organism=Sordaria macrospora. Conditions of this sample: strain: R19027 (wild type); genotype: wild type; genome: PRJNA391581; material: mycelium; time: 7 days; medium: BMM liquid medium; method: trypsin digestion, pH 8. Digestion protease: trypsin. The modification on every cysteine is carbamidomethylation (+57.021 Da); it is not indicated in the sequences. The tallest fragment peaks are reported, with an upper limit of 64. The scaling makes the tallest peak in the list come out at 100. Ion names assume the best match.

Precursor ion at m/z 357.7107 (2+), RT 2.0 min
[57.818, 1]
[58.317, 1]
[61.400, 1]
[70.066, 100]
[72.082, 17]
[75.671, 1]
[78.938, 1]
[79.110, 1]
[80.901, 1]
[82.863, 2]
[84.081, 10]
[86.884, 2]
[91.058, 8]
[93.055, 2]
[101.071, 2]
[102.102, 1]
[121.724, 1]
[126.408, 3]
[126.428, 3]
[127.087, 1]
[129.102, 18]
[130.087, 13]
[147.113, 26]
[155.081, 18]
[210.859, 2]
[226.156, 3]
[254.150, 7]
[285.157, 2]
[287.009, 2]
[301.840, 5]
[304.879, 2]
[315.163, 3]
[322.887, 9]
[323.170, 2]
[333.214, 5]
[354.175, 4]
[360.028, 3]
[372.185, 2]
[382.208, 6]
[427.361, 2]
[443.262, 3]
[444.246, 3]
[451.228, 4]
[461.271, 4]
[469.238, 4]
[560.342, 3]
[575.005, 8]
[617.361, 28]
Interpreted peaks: 147.113 -> y1, 333.214 -> y3, 461.271 -> y4, 560.342 -> y5, 617.361 -> y6, 155.081 -> b2, 254.150 -> b3, 382.208 -> b4, 469.238 -> b5, 129.102 -> y1-H2O, 130.087 -> y1-NH3, 443.262 -> y4-H2O, 444.246 -> y4-NH3, 451.228 -> b5-H2O, 127.087 -> a2, 226.156 -> a3, 285.157 -> internal-GVQ, 372.185 -> internal-GVQS, 70.066 -> immonium P, 72.082 -> immonium V, 84.081 -> immonium K-NH3, 101.071 -> immonium Q
Top candidate: PGVQSVK - 99%
Formula: C31H55N9O10
Error: -0.5 ppm
Explained intensity: 80%
Bond coverage: 6 of 6
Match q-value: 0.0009
Taxon: Sordaria macrospora
Neutral mass: 713.407 Da
Peptide ends: one end was not made by the enzyme